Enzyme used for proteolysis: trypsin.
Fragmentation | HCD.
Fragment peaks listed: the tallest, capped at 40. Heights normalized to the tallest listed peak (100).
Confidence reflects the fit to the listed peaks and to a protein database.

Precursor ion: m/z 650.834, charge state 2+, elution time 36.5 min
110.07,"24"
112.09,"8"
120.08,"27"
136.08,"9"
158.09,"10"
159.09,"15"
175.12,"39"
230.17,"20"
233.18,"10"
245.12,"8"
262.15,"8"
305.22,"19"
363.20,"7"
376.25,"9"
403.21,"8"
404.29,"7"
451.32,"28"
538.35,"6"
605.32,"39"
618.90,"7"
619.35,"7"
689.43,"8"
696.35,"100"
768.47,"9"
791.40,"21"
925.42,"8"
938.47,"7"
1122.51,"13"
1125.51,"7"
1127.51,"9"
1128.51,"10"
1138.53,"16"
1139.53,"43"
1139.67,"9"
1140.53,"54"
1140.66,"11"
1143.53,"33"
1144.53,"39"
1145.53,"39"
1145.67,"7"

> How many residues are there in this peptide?
Length: 9 residues.

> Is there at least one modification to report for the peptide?
Yes, a TMTpro tag on the N-terminus.

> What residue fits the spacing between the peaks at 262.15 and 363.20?
The observed gap, 101.05, agrees with the residue mass of threonine (T), 101.05.

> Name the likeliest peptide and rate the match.
[TMTpro]-AGGDWFTSR
Certainty: very high, 99%

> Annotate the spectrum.
imm(R-NH3) at 112.09; imm(F) at 120.08; y1-NH3 at 158.09; imm(W) at 159.09; y1 at 175.12; y2-NH3 at 245.12; y2 at 262.15; intact tag at 305.22; y3 at 363.20; b1 at 376.25; b4 at 605.32; y5 at 696.35; b5 at 791.40; y8 at 925.42; b6 at 938.47

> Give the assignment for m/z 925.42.
That peak, m/z 925.42, is y8: the last 8 residues (GGDWFTSR), charge 1+.

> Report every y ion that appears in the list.
y1, y2, y3, y5 and y8.

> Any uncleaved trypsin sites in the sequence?
No.

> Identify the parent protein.
Serine/threonine-protein phosphatase 2A 65 kDa regulatory subunit A alpha isoform (PPP2R1A, P30153), residues 136 to 144.